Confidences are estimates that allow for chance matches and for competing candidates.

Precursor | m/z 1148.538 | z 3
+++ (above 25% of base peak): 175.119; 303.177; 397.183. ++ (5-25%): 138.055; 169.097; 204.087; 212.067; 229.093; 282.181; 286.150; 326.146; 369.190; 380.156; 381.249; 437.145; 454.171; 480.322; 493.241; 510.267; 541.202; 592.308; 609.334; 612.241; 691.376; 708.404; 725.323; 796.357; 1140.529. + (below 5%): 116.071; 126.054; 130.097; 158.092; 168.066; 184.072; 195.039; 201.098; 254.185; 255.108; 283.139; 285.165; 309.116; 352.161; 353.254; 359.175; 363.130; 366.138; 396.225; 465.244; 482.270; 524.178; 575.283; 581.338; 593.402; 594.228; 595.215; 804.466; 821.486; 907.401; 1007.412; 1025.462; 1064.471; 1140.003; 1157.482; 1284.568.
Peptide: NNPAIVVIGNNGQINYDHQNDGATQALASC(+47.98)QR, probability 0.40 or other, probability 0.60
Neutral mass: 3442.592 Da
Peak annotations: 175.119 (y1), 303.177 (y2), 454.171 (y3), 541.202 (y4), 612.241 (y5), 725.323 (y6), 796.357 (y7), 1025.462 (y9), 229.093 (b2), 326.146 (b3), 397.183 (b4), 510.267 (b5), 609.334 (b6), 708.404 (b7), 821.486 (b8), 158.092 (y1-NH3), 285.165 (y2-H2O), 286.150 (y2-NH3), 437.145 (y3-NH3), 524.178 (y4-NH3), 594.228 (y5-H2O), 595.215 (y5-NH3), 907.401 (y8-NH3), 212.067 (b2-NH3), 309.116 (b3-NH3), 380.156 (b4-NH3), 493.241 (b5-NH3), 592.308 (b6-NH3), 691.376 (b7-NH3), 804.466 (b8-NH3), 201.098 (a2), 369.190 (a4), 482.270 (a5), 581.338 (a6), 169.097 (internal PA), 282.181 (internal PAI), 283.139 (internal NPA), 381.249 (internal PAIV), 396.225 (internal NPAI), 593.402 (internal PAIVVI)

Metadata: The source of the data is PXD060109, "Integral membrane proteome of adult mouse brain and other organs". The sample was taken from Mus musculus. The sample: genotype: wild type; material: spleen; extract: integral membrane fraction (carbonate-extracted); time: adult. The peptides result from digestion with trypsin.